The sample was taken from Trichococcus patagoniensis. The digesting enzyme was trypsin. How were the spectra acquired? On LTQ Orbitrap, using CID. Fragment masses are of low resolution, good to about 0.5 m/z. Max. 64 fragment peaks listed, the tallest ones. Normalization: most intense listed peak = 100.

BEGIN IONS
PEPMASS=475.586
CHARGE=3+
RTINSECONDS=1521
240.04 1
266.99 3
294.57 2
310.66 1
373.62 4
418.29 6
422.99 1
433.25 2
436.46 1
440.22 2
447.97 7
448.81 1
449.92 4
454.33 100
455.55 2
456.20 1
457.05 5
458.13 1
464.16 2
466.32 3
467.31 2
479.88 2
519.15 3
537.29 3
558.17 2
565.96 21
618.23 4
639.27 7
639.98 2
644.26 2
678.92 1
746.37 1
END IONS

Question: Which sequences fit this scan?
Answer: M(ox)FGDIVKVTPSSK
ID confidence: 99%

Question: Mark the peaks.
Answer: {"418.29": "y4", "519.15": "y5", "618.23": "y6", "373.62": "y7^2", "479.88": "y9^2", "537.29": "y10^2", "565.96": "y11^2", "639.27": "y12^2", "266.99": "a2"}

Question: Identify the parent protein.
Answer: Pyruvate carboxylase (C8U37_10548, A0A2T5IMW3), residues 863 to 875.